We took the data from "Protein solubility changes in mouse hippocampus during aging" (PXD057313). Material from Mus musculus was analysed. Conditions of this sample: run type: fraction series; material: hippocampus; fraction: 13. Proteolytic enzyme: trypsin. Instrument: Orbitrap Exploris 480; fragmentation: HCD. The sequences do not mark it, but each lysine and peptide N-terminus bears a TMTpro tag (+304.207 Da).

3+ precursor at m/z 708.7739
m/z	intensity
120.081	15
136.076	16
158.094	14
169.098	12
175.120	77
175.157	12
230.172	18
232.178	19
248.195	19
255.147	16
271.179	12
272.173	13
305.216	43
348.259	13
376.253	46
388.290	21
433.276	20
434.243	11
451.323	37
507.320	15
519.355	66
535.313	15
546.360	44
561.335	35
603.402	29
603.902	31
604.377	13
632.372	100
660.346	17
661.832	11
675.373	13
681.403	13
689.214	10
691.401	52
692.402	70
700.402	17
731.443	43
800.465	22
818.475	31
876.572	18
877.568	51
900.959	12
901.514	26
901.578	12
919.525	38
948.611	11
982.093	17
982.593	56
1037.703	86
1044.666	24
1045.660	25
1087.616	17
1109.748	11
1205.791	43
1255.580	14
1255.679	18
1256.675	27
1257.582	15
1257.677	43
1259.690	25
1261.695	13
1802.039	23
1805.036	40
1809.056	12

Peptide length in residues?
Its length is 14 residues.

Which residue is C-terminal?
K = lysine.

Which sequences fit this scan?
AAGGAVSTPAPGKK
Confidence: 99%
Runners-up: n/a

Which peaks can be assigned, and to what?
451.323 y(1); 1037.703 y(4); 519.355 y(4)++; 1205.791 y(6); 603.402 y(6)++; 376.253 b(1); 561.335 b(4); 632.372 b(5); 731.443 b(6); 818.475 b(7); 919.525 b(8); 1087.616 b(10); 546.360 y(5)-NH3++; 800.465 b(7)-H2O; 901.514 b(8)-H2O; 348.259 a(1); 604.377 a(5); 305.216 tag ion; 603.902 y(6)++ M+1

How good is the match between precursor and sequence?
Theory gives m/z 708.7701; the error is then +5.4 ppm.

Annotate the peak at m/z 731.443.
The signal at m/z 731.443 is annotated b(6): the first 6 residues (AAGGAV), charge 1+.